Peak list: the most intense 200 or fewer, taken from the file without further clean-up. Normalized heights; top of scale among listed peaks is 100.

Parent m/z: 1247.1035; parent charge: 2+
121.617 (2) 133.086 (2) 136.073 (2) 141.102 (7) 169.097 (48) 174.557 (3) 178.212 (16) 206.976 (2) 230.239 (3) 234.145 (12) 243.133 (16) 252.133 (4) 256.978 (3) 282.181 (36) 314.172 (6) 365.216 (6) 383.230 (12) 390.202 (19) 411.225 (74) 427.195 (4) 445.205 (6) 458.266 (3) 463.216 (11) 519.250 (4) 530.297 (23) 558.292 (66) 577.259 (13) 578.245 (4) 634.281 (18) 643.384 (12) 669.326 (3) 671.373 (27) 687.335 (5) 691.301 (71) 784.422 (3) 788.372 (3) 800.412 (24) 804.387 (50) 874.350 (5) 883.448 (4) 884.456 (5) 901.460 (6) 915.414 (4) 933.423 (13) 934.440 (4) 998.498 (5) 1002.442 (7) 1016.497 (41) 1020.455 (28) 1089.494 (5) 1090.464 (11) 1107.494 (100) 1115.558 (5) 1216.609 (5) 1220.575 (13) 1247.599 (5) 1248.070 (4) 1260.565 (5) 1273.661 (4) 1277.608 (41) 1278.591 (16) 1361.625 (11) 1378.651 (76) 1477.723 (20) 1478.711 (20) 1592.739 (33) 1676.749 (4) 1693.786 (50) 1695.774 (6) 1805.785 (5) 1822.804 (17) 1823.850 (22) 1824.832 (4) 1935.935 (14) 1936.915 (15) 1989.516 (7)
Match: PALEFLETDVTGISSELGGNNDSK, almost certain
Mods: none
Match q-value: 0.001
Measured neutral mass: 2492.192 Da
Identified fragments: 234.145: y2, 463.216: y4, 577.259: y5, 634.281: y6, 691.301: y7, 804.387: y8, 933.423: y9, 1020.455: y10, 1107.494: y11, 1220.575: y12, 1277.608: y13, 1378.651: y14, 1477.723: y15, 1592.739: y16, 1693.786: y17, 1822.804: y18, 1935.935: y19, 169.097: b2, 282.181: b3, 411.225: b4, 558.292: b5, 671.373: b6, 800.412: b7, 901.460: b8, 1016.497: b9, 1115.558: b10, 1216.609: b11, 445.205: y4-H2O, 915.414: y9-H2O, 1002.442: y10-H2O, 1089.494: y11-H2O, 1090.464: y11-NH3, 1260.565: y13-NH3, 1361.625: y14-NH3, 788.372: y16-NH3++, 1676.749: y17-NH3, 1805.785: y18-NH3, 883.448: b8-H2O, 998.498: b9-H2O, 141.102: a2, 383.230: a4, 530.297: a5, 643.384: a6, 243.133: internal LE, 314.172: internal ALE, 390.202: internal LEF

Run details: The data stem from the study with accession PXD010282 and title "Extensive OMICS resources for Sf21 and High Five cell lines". Organisms in this study: Spodoptera frugiperda and Trichoplusia ni. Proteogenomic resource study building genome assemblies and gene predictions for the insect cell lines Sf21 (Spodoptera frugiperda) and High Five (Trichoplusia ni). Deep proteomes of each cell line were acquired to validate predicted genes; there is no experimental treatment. Conditions of this sample: strain: High Five; material: cells; extract: tryptic peptides, high pH reversed-phase prefractionated; method: MaxQuant Andromeda peak list, HCD FTMS. Enzyme used for proteolysis: trypsin. Note that fragments of known charge are reported as if singly charged.